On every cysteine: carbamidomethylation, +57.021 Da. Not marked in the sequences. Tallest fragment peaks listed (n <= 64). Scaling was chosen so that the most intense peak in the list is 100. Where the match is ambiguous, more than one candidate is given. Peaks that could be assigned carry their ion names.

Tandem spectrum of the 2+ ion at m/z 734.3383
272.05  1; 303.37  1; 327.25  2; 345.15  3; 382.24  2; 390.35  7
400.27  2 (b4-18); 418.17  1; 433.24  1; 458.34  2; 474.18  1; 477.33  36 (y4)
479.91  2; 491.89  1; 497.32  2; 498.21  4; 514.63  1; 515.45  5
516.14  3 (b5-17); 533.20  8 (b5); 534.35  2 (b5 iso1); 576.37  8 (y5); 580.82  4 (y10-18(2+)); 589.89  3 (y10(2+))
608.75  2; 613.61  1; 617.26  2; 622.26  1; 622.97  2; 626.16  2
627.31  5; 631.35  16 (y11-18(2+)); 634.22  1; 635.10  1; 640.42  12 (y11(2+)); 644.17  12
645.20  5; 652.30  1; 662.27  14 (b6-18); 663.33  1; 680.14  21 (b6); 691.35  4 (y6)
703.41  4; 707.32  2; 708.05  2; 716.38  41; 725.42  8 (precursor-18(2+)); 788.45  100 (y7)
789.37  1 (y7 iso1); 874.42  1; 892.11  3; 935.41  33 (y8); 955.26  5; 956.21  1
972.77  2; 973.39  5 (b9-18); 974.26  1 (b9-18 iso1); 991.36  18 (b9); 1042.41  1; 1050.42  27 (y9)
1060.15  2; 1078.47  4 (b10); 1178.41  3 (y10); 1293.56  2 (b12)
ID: STTQDFPDVSSQR - 99%
Elemental formula: C60H94N18O25
Mass error: -1.2 ppm
Matched intensity: 71%
From protein: Cellulosome-anchoring protein (ancA_4, A0A136WF80)
Organism: Anaerotignum neopropionicum
Observed mass: 1466.662 Da

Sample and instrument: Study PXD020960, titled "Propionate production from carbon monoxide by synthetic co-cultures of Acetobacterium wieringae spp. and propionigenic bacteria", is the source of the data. The study covers Acetobacterium wieringae and Anaerotignum neopropionicum DSM 3847. Conditions of this sample: strain: Acetobacterium wieringae strain JM + Anaerotignum neopropionicum DSM 3847; material: cell pellet; treatment: carbon monoxide with 20 mM acetate; medium: basal medium with 1 mM formate, 0.1 g/L yeast extract, 20 mM acetate, CO/N2/CO2 (50:30:20) headspace; time: day 15; extract: SDS lysate, in-gel trypsin digest; fraction: gel slice 3. Cleavage enzyme: trypsin. Fragment spectra were generated by CID and measured on LTQ Orbitrap. Low-resolution MS/MS; allow 0.5 m/z on fragment masses.